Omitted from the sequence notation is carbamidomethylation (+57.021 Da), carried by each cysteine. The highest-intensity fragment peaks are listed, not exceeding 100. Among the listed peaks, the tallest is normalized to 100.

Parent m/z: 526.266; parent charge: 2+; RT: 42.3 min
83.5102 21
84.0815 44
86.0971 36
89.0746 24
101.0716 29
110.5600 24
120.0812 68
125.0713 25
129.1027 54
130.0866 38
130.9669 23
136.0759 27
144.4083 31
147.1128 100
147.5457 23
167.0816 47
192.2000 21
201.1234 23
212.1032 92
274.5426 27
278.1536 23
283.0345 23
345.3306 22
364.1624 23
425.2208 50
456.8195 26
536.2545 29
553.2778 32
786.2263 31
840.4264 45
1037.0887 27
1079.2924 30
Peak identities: 147.1128 = y1 +K, 278.1536 = y2 +M, 425.2208 = y3 +F, 553.2778 = y4 +Q, 840.4264 = y7 +TSV, 212.1032 = b2 +PN, 129.1027 = y1-H2O, 130.0866 = y1-NH3, 536.2545 = y4-NH3, 84.0815 = immonium K-NH3, 101.0716 = immonium Q, 120.0812 = immonium F
Proposed peptide: PNTSVQFMK
Estimated confidence: almost certain, 99%
PTMs: none
Elemental formula: C46H74N12O14S
Monoisotopic mass: 1050.5168 Da
Matched intensity: 53%
Bonds covered: 5 of 8
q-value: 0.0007
Protein: Fatty acid synthase (FASN, A0A671VFH0)
Protein's organism: Sparus aurata
Observed mass: 1050.517 Da

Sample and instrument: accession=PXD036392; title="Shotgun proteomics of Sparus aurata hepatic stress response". The material is from Sparus aurata. Experimental condition: material: liver; trial: hypoxia; time: 48 h. The peptides come from proteins digested with trypsin. Data were collected on Q Exactive.